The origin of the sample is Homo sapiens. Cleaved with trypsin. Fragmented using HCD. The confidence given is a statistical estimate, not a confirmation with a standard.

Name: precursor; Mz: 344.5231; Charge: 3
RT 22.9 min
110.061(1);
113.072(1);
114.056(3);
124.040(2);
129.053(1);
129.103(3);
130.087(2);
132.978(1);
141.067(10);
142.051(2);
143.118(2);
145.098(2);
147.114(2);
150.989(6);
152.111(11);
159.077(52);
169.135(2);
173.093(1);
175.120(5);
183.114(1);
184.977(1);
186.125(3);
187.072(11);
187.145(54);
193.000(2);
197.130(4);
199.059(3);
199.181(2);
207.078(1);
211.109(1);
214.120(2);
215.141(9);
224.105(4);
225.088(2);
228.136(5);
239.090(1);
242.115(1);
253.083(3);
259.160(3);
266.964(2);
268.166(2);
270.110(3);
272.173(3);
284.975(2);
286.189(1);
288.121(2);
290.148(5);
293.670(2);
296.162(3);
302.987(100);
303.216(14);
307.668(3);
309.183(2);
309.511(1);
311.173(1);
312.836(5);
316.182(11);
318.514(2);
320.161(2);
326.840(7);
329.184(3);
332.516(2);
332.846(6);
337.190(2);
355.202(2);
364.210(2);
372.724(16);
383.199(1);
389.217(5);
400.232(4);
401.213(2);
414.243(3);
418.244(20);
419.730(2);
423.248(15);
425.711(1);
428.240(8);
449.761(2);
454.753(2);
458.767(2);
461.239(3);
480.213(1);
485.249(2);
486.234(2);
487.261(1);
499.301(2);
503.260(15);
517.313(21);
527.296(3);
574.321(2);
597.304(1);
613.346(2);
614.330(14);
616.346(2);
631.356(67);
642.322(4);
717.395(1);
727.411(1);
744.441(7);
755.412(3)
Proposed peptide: DATLNVDRK
Probability: 99%
Modified residues: none
Molecular formula: C42H74N14O16
Calculated monoisotopic mass: 1030.5407 Da
Source protein: Rho GTPase-activating protein 7 (DLC1, Q96QB1)
Neutral mass: 1030.547 Da
Order not shown by the fragments: none
Explained peaks:
mz,ion
129.103,y1-18
130.087,y1-17
145.098,internal AT-28
147.114,y1
152.111,y2(2+)
159.077,a2
173.093,internal AT
186.125,internal NV-28
187.072,b2
187.145,internal TL-28
197.130,internal TL-18
214.120,internal NV
215.141,internal TL
228.136,internal LN
259.160,y4(2+)
270.110,b3-18
286.189,y2-17
288.121,b3
303.216,y2
307.668,y5-17(2+)
311.173,internal TLN-18
316.182,y5(2+)
329.184,internal TLN
364.210,y6-17(2+)
372.724,y6(2+)
383.199,b4-18
400.232,y3-18
401.213,y3-17
414.243,y7-18(2+)
418.244,y3
423.248,y7(2+)
449.761,y8-18(2+)
458.767,y8(2+)
485.249,internal NVDR
499.301,y4-18
517.313,y4
613.346,y5-18
614.330,y5-17
631.356,y5
727.411,y6-17
744.441,y6